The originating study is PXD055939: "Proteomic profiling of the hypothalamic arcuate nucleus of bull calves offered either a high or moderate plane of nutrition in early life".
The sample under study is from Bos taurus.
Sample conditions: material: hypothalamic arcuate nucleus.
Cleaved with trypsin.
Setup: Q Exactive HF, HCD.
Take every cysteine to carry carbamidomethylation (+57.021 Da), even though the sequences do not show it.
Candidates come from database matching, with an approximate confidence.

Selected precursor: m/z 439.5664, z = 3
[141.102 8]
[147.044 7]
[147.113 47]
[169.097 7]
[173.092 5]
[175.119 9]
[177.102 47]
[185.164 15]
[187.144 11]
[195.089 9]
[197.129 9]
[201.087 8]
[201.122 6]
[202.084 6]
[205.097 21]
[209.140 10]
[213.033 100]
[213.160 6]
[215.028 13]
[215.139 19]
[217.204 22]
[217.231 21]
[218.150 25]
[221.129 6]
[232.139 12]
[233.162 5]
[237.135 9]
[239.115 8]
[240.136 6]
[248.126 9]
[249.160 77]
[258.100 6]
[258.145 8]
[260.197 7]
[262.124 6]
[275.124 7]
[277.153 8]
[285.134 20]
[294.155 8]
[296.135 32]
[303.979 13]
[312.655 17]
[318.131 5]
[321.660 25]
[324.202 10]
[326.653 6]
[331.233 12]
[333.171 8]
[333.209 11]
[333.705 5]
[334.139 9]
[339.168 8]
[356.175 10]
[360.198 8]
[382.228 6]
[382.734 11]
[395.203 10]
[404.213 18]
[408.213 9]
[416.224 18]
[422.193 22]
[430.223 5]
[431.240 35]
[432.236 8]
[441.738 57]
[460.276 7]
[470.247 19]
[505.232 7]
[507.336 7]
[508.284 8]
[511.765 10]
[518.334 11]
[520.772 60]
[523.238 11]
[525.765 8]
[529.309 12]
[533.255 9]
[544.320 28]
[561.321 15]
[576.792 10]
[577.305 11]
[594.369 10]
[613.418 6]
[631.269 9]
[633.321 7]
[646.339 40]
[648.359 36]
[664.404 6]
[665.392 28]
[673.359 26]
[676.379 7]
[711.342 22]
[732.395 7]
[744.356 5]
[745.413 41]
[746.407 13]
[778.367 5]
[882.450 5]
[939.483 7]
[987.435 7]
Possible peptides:
* YITGHVLEAGEK (prob. 0.99)
Chemical formula: C59H93N15O19 | Monoisotopic mass: 1315.6772 Da | Precursor mass error: +0.1 ppm | Matched intensity: 32% | Cleavages seen: 10 of 11 | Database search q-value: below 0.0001 | Precursor neutral mass: 1315.677 Da
Ion assignments:
y1	147.113
a2	249.160
y2-H2O	258.145
b2	277.153
internal-GHV	294.155
internal-TGH	296.135
y3	333.171
b3-H2O	360.198
internal-TGHV	395.203
y4	404.213
y8++	441.738
y9++	470.247
y10-H2O++	511.765
y10++	520.772
y5	533.255
b11-H2O++	576.792
y11++	577.305
y6	646.339
y7	745.413
y9	939.483
Likely also present: FHHTFSTEIAK, charge 3, m/z 439.89; its peaks: y2 218.150, b2 285.134, y3 331.233, b3 422.193, y4 460.276, b4 523.238, y5 561.321, y6 648.359, b8 987.435